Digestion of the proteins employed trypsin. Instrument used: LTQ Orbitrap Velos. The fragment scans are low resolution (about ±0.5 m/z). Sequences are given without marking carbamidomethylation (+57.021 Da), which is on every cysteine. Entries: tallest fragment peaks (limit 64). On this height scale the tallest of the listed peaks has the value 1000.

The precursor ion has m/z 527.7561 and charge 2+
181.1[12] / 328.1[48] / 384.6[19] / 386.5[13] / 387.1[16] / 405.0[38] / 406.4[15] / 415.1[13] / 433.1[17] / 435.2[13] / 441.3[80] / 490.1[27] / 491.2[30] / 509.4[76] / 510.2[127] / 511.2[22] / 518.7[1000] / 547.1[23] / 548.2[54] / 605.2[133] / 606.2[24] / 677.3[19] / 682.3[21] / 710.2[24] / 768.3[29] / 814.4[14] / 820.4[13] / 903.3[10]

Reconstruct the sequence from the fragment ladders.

Precursor m/z = 527.7561, charge = 2+, neutral mass = 1053.498 Da.

Beginning at water plus a proton (19.018), read the y ions from the C-terminus:
y? 181.1: +162.1 = a stretch of undetermined residues
y? 328.1: +147.0 = F
y? 491.2: +163.1 = Y
y? 548.2: +57.0 = G
y? 605.2: +57.0 = G
y? 768.3: +163.1 = Y
Step from the last y ion to MH+: 286.2 = a stretch of undetermined residues

Result: [gap 286.2]YGGYF[gap 162.1], incomplete where a mass is shown.

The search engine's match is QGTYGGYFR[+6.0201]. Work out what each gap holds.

QGT weighs 286.128, for the gap of 286.2.
R[+6.0201] weighs 162.121, for the gap of 162.1.
Total: 1053.498 Da calculated, 1053.498 Da from the precursor.

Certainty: 99%
Fragment ions: precursor-H2O 2+ = 518.7 | y5 = 605.2 | y4 = 548.2 | y2 = 328.1 | y3 = 491.2 | y6 = 768.3 | b5-NH3 = 490.1 | y5 isotope = 606.2 | b7-NH3 = 710.2 | b6-NH3 = 547.1 | b4-NH3 = 433.1 | y1 = 181.1